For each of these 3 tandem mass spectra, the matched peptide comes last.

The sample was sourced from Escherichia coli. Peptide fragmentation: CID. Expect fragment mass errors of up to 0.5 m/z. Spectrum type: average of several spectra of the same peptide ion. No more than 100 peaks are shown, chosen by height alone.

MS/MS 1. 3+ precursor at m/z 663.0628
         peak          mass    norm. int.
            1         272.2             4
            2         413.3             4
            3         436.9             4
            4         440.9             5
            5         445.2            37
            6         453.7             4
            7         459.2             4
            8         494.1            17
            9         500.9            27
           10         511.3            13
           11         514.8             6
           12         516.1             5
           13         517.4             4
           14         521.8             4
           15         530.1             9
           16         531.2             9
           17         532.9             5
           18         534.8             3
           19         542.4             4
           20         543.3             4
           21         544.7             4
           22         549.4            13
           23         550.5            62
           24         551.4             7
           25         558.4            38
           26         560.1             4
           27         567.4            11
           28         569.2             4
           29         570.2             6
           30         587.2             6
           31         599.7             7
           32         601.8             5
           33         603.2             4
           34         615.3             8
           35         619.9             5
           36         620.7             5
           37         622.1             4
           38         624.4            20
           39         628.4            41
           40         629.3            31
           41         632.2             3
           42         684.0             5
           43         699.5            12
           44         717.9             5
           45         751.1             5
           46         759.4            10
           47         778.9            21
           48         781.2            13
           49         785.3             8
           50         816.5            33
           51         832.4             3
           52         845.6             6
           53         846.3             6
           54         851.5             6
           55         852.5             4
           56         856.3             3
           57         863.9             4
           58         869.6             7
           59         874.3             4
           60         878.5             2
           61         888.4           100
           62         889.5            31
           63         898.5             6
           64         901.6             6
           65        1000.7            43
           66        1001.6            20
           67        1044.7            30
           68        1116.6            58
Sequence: VIAAHPAVLQVFIVPVADK (firm, 98%)
Formula: C95H155N23O23
Theoretical neutral mass: 1986.1666 Da
Matched intensity: 45%
Protein match: 2-succinylbenzoate--CoA ligase (menE, P37353)
Taxon: Escherichia coli
Peak assignments:
ion	m/z
b9++	436.9
y9++	494.1
b10++	500.9
y5-H2O+	511.3
y10-H2O++	549.4
b11++	550.5
y10++	558.4
y6+	628.4
b8+	759.4
b15++	778.9
y8+ or y17++	888.4
b10+	1000.7
b10+ isotope	1001.6

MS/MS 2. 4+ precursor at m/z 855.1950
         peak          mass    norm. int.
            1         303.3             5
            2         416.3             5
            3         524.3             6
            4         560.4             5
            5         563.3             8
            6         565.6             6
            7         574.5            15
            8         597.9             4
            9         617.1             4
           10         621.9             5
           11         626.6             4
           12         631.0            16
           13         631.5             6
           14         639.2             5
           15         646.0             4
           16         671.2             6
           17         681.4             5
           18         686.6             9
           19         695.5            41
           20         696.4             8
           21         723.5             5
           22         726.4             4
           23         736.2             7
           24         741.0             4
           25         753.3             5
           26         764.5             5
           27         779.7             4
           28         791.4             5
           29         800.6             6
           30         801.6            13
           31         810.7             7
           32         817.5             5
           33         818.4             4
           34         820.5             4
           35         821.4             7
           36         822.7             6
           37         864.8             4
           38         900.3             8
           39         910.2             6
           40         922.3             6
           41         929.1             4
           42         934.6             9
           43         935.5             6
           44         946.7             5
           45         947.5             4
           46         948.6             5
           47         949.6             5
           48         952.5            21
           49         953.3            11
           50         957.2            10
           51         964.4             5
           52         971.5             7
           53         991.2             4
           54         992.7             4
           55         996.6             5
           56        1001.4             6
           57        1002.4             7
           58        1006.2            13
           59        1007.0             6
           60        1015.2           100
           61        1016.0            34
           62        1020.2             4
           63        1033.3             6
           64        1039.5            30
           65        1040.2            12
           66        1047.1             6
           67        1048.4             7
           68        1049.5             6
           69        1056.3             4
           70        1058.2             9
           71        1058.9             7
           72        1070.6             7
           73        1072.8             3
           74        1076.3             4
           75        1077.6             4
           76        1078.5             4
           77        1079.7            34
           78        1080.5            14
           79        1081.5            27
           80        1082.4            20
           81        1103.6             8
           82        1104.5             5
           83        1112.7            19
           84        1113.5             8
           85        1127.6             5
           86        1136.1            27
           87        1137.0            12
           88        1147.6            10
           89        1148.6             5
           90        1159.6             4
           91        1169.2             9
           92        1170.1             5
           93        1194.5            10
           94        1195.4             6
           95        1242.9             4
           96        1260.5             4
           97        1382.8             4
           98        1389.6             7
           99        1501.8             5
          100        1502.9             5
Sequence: NVHLSGGVGIGGVLEPLQANPTIIEDNC(+57.02)FIGAR (firm, 99%)
Formula: C149H241N43O47S
Theoretical neutral mass: 3416.7511 Da
Matched intensity: 48%
Protein match: 2,3,4,5-tetrahydropyridine-2,6-dicarboxylate N-succinyltransferase (dapD, P0A9D8)
Taxon: Escherichia coli
Peak assignments:
ion	m/z
y3+	303.3
y4+	416.3
y5+	563.3
b13++	574.5
b14++	631.0
b15++	695.5
y6+	723.5
b8+	764.5
b17++	800.6
b9+	821.4
b19++	900.3
b10+	934.6
y8+	952.5
b20++	957.2
y18++	1015.2
y19++	1079.7
y9+	1081.5
y9+ isotope	1082.4
b23-H2O++	1103.6
b23++	1112.7
y20++	1136.1
b13+	1147.6
b13+ isotope	1148.6
b24++	1169.2
y10+	1194.5
y10+ isotope	1195.4
b29++	1501.8

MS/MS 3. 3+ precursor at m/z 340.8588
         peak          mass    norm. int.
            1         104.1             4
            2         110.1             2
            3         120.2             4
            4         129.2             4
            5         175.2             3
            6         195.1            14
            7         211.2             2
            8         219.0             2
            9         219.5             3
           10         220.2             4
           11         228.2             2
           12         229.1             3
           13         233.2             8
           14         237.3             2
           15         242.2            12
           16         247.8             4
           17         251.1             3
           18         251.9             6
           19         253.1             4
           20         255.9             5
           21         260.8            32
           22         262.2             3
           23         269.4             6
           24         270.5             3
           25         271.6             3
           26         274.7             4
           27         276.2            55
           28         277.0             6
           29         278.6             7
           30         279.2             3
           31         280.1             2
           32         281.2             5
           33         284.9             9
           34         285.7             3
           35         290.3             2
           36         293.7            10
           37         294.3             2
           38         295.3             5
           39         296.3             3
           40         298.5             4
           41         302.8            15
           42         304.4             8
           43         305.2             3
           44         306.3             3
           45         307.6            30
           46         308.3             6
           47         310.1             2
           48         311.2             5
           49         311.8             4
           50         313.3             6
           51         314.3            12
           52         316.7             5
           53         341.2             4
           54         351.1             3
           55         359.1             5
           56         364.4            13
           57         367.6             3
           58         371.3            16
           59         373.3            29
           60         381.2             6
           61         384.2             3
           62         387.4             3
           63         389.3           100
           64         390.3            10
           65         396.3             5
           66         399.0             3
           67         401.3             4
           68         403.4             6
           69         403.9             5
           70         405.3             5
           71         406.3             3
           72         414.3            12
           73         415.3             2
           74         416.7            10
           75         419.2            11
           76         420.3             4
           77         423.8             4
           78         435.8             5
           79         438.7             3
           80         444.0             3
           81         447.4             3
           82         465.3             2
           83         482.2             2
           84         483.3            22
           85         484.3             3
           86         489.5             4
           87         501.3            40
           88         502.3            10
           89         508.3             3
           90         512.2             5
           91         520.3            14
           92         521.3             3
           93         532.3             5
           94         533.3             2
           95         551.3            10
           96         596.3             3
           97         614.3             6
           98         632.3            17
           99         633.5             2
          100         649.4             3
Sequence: RVGTSMLTR (firm, 99%)
Formula: C41H77N15O13S
Theoretical neutral mass: 1019.5546 Da
Matched intensity: 55%
Protein match: GTPase Der (der, P0A6P5)
Taxon: Escherichia coli
Peak assignments:
ion	m/z
imm. M	104.1
y1+	175.2
y3++	195.1
b5-H2O++	242.2
y4++	260.8
y2+	276.2
b6-H2O++	307.6
b3+	313.3
b7-H2O++	364.4
y3-H2O+	371.3
b7++	373.3
y3+	389.3
y3+ isotope	390.3
b4+	414.3
b4+ isotope	415.3
b5-H2O+	483.3
b5+	501.3
b5+ isotope	502.3
y4+	520.3
y4+ isotope	521.3
b6+	632.3